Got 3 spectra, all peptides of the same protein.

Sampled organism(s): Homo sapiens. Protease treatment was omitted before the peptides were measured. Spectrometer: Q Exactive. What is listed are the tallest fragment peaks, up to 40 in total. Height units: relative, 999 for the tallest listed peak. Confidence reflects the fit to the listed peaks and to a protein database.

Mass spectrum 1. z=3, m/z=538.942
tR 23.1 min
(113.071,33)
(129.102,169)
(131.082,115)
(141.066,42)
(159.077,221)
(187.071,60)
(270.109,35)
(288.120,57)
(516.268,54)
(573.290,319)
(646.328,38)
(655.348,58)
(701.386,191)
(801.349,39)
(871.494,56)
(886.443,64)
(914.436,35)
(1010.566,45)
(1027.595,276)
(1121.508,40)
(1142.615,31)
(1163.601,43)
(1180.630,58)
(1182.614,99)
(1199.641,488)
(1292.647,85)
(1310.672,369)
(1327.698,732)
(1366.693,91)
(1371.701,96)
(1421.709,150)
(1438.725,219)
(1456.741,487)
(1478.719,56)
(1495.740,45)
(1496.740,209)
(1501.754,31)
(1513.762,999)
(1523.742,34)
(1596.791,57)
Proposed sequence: TGEQGDRGIKGHRGF
Chance of being right: 0.99
Next best: n/a
Assigned peaks:
(113.071,33) <none>
(129.102,169) <none>
(131.082,115) <a(2)>
(141.066,42) <b(2)-18>
(159.077,221) <b(2)>
(187.071,60) <GE internal>
(270.109,35) <b(3)-18>
(288.120,57) <b(3)>
(516.268,54) <y(4)>
(573.290,319) <y(5)>
(646.328,38) <none>
(655.348,58) <y(12)-18(2+)>
(701.386,191) <y(6)>
(801.349,39) <b(8)>
(871.494,56) <y(8)>
(886.443,64) <a(9)>
(914.436,35) <b(9)>
(1010.566,45) <y(9)-17>
(1027.595,276) <y(9)>
(1121.508,40) <none>
(1142.615,31) <y(10)>
(1163.601,43) <none>
(1180.630,58) <none>
(1182.614,99) <y(11)-17>
(1199.641,488) <y(11)>
(1292.647,85) <none>
(1310.672,369) <y(12)-17>
(1327.698,732) <y(12)>
(1366.693,91) <none>
(1371.701,96) <none>
(1421.709,150) <none>
(1438.725,219) <y(13)-18>
(1456.741,487) <y(13)>
(1478.719,56) <none>
(1495.740,45) <none>
(1496.740,209) <y(14)-17>
(1501.754,31) <none>
(1513.762,999) <y(14)>
(1523.742,34) <none>
(1596.791,57) <none>

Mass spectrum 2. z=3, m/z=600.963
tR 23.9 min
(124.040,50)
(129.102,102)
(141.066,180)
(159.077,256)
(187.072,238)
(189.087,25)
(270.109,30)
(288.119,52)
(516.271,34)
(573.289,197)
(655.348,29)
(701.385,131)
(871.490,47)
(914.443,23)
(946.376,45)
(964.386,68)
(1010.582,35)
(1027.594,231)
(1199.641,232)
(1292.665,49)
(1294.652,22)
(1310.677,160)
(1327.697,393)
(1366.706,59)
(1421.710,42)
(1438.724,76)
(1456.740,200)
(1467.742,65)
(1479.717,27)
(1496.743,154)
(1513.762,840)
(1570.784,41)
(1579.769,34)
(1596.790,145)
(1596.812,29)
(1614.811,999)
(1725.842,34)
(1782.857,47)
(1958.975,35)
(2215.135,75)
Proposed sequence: GETGEQGDRGIKGHRGF
Chance of being right: 0.99
Next best: n/a
Assigned peaks:
(124.040,50) <none>
(129.102,102) <none>
(141.066,180) <none>
(159.077,256) <a(2)>
(187.072,238) <b(2)>
(189.087,25) <none>
(270.109,30) <b(3)-18>
(288.119,52) <b(3)>
(516.271,34) <y(4)>
(573.289,197) <y(5)>
(655.348,29) <y(12)-18(2+)>
(701.385,131) <y(6)>
(871.490,47) <y(8)>
(914.443,23) <none>
(946.376,45) <none>
(964.386,68) <none>
(1010.582,35) <none>
(1027.594,231) <y(9)>
(1199.641,232) <y(11)>
(1292.665,49) <none>
(1294.652,22) <none>
(1310.677,160) <y(12)-17>
(1327.697,393) <y(12)>
(1366.706,59) <none>
(1421.710,42) <none>
(1438.724,76) <y(13)-18>
(1456.740,200) <y(13)>
(1467.742,65) <none>
(1479.717,27) <none>
(1496.743,154) <y(14)-17>
(1513.762,840) <y(14)>
(1570.784,41) <none>
(1579.769,34) <none>
(1596.790,145) <y(15)-18>
(1596.812,29) <none>
(1614.811,999) <y(15)>
(1725.842,34) <y(16)-18>
(1782.857,47) <none>
(1958.975,35) <none>
(2215.135,75) <none>

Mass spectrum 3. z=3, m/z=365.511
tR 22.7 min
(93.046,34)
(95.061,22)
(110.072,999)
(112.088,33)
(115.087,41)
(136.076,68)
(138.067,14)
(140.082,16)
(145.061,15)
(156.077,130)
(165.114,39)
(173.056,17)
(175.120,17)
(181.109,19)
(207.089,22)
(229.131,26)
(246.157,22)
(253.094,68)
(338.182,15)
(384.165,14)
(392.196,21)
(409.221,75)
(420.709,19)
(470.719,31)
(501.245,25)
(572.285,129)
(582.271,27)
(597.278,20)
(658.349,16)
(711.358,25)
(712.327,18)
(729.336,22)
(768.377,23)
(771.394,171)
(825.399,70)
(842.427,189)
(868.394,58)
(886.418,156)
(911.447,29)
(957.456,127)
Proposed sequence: HDGGRYYRA
Chance of being right: 0.99
Next best: n/a
Assigned peaks:
(93.046,34) <none>
(95.061,22) <none>
(110.072,999) <immonium H>
(112.088,33) <immonium R-17>
(115.087,41) <none>
(136.076,68) <immonium Y>
(138.067,14) <none>
(140.082,16) <none>
(145.061,15) <DG-28 internal>
(156.077,130) <none>
(165.114,39) <none>
(173.056,17) <DG internal>
(175.120,17) <none>
(181.109,19) <none>
(207.089,22) <none>
(229.131,26) <y(2)-17>
(246.157,22) <y(2)>
(253.094,68) <b(2)>
(338.182,15) <none>
(384.165,14) <none>
(392.196,21) <y(3)-17>
(409.221,75) <y(3)>
(420.709,19) <none>
(470.719,31) <y(8)-17(2+)>
(501.245,25) <none>
(572.285,129) <y(4)>
(582.271,27) <none>
(597.278,20) <none>
(658.349,16) <none>
(711.358,25) <y(5)-17>
(712.327,18) <none>
(729.336,22) <none>
(768.377,23) <y(6)-17>
(771.394,171) <none>
(825.399,70) <y(7)-17>
(842.427,189) <y(7)>
(868.394,58) <none>
(886.418,156) <none>
(911.447,29) <none>
(957.456,127) <y(8)>

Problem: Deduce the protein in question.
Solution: Collagen alpha-1(I) chain (COL1A1, P02452).

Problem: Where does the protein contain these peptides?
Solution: GETGEQGDRGIKGHRGF (1097-1113), TGEQGDRGIKGHRGF (1099-1113), HDGGRYYRA (1210-1218).

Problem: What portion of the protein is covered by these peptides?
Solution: The covered part amounts to 26 of 1464 residues (2%).